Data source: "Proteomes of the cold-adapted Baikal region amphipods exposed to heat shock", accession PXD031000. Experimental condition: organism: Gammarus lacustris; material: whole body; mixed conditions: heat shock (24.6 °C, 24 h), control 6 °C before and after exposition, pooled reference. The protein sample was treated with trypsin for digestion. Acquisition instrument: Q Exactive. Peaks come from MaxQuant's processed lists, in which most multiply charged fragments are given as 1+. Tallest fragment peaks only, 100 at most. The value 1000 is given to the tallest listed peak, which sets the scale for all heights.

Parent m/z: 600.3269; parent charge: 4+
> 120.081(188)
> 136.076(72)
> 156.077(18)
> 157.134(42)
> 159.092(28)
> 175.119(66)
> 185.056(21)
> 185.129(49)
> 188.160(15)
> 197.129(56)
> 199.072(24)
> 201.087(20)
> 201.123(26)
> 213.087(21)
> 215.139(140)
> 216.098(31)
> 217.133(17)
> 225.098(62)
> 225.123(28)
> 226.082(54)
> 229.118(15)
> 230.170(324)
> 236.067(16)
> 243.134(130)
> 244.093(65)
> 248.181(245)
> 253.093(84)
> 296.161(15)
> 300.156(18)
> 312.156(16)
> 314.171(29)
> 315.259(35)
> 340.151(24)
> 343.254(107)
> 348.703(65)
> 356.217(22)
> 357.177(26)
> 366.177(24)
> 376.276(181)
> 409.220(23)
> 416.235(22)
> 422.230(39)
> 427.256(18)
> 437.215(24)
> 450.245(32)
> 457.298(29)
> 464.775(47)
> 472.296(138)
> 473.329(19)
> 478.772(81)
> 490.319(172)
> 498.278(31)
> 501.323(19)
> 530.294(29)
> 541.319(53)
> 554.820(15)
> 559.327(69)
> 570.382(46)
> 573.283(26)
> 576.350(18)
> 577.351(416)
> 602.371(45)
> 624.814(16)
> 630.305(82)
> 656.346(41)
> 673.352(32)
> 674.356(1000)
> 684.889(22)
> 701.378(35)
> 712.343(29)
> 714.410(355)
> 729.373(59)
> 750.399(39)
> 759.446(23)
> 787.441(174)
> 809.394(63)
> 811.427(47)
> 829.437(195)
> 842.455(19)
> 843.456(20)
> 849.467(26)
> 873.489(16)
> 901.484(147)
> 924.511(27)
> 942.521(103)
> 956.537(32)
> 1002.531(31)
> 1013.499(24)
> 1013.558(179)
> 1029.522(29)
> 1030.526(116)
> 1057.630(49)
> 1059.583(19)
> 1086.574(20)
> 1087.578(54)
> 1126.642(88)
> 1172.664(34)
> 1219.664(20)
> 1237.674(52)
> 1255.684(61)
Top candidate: [TMT6plex]-LESDINELEIALDHSNK[TMT6plex] (very strong)
Elemental formula: C98[13C]8H174N24[15N]2O36
Precursor error: -0.3 ppm
Share of listed intensity explained: 72%
Backbone bonds with an ion: 16 of 16
Observed mass: 2397.278 Da
Peak annotations: 157.134 int(IA-CO); 185.129 int(IA); 201.123 int(DI-CO); 215.139 int(EL-CO); 216.098 int(NE-CO); 225.098 int(HS); 225.123 int(EL-H2O); 226.082 int(NE-H2O); 229.118 int(DI); 230.170 whole tag; 243.134 int(EL); 244.093 int(NE); 253.093 int(DH); 296.161 int(EIA-H2O); 300.156 int(ALD); 314.171 int(EIA); 315.259 a1; 343.254 b1; 348.703 y4-H2O(2+); 356.217 int(LEI); 357.177 int(INE); 366.177 int(LDH); 376.276 y1; 427.256 int(LEIA); 437.215 int(ALDH); 472.296 b2; 490.319 y2; 498.278 y7-H2O(2+); 541.319 b3-H2O; 554.820 y8-H2O(2+); 559.327 b3; 577.351 y3; 656.346 b4-H2O; 674.356 b4; 684.889 y10(2+); 714.410 y4; 759.446 a5; 787.441 b5; 811.427 y5-H2O; 829.437 y5; 873.489 a6; 901.484 b6; 924.511 y6-H2O; 942.521 y6; 1002.531 a7; 1013.499 b7-NH3; 1013.558 y7; 1030.526 b7; 1126.642 y8; 1237.674 y9-H2O; 1255.684 y9